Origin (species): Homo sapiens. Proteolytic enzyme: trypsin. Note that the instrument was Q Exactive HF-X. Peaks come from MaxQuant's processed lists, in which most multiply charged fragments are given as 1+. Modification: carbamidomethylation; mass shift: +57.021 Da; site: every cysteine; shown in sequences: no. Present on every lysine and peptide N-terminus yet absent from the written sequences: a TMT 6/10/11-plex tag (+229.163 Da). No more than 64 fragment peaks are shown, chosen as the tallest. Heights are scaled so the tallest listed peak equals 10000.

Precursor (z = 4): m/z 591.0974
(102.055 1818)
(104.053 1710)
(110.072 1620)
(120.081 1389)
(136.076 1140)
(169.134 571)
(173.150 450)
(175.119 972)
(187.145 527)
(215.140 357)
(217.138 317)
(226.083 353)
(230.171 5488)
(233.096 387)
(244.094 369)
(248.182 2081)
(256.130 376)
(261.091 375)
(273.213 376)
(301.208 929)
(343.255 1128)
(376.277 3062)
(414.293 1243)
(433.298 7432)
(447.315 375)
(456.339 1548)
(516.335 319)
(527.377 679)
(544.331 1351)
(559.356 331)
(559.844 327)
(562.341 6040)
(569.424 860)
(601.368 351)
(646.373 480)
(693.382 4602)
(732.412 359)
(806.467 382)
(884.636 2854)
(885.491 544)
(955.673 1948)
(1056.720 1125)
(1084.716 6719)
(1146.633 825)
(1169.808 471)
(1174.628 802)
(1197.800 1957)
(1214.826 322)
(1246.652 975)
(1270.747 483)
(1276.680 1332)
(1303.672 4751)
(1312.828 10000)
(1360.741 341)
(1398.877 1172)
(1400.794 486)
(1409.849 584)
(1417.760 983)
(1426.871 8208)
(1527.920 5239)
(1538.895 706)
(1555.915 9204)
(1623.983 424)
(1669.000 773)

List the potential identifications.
{"ALIKAELDNELMEGK": "secure"}

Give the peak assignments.
102.055 immonium E, 104.053 immonium M, 226.083 internal NE-H2O, 230.171 intact tag, 233.096 internal ME-CO, 244.094 internal NE, 261.091 internal ME, 273.213 a1+, 301.208 b1+, 376.277 y1+, 414.293 b2+, 433.298 y2+, 527.377 b3+, 544.331 y3-H2O+, 562.341 y3+, 693.382 y4+, 806.467 y5+, 884.636 b4+, 955.673 b5+, 1056.720 a6+, 1084.716 b6+, 1169.808 a7+, 1197.800 b7+, 1312.828 b8+, 1398.877 a9+, 1409.849 b9-NH3+, 1426.871 b9+, 1527.920 a10+, 1538.895 b10-NH3+, 1555.915 b10+, 1669.000 b11+

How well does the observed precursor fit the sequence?
Since the calculated m/z is 591.0971, the error works out to +0.5 ppm.

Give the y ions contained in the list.
y1, y2, y3, y4 and y5.

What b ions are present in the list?
b1, b2, b3, b4, b5, b6, b7, b8, b9, b10 and b11.

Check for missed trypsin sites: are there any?
Missed cleavage count: 1; located after K4.